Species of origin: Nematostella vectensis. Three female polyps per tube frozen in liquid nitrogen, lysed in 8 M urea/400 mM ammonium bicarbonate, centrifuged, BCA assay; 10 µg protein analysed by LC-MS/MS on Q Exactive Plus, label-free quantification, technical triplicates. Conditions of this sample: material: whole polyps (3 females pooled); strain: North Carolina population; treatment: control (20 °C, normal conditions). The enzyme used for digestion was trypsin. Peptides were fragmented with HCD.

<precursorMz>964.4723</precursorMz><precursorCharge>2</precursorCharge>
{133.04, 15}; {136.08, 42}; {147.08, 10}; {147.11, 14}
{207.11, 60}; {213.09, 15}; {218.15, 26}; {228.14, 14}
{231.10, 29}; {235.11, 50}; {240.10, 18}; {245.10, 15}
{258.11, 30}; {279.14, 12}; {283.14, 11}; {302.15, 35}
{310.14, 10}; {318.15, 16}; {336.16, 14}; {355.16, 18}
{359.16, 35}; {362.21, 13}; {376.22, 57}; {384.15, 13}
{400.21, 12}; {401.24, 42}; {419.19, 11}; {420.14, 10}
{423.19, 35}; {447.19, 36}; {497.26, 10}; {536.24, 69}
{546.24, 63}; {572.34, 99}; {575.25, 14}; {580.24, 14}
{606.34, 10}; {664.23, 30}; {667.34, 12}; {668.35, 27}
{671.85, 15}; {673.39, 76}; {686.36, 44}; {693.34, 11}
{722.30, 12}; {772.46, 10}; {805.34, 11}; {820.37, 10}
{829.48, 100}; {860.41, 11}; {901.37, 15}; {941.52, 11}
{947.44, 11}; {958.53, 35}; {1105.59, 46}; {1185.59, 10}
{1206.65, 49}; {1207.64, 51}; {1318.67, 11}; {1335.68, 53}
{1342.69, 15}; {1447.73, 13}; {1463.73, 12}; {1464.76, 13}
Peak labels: 147.11 -> y1; 218.15 -> y2; 376.22 -> y4; 572.34 -> y6; 673.39 -> y7; 772.46 -> y8; 829.48 -> y9; 958.53 -> y10; 1105.59 -> y11; 1206.65 -> y12; 1335.68 -> y13; 668.35 -> y13^2+; 1463.73 -> y14; 235.11 -> b2; 336.16 -> b3; 722.30 -> b6; 1318.67 -> y13-17; 318.15 -> b3-18; 447.19 -> b4-18; 575.25 -> b5-18; 805.34 -> b7-18; 207.11 -> a2; 213.09 -> TE-18 internal; 231.10 -> TE internal; 240.10 -> EQ-18 internal; 258.11 -> EQ internal; 359.16 -> TEQ internal
Possible sequences:
* SFTEQETFEGVTPVSAAK | 0.99
Monoisotopic mass: 1926.9211 Da
Precursor error: +4.6 ppm
Share of listed intensity explained: 56%
Cleavages seen: 14 of 17
Source protein: procollagen-proline 3-dioxygenase (NEMVEDRAFT_v1g182009, A7RU51)
Location: 285-302
Organism: Nematostella vectensis
Neutral mass: 1926.930 Da
Peptide ends: one end was not made by the enzyme
Order taken from the database: S1-F2, P13-V14, S15-A16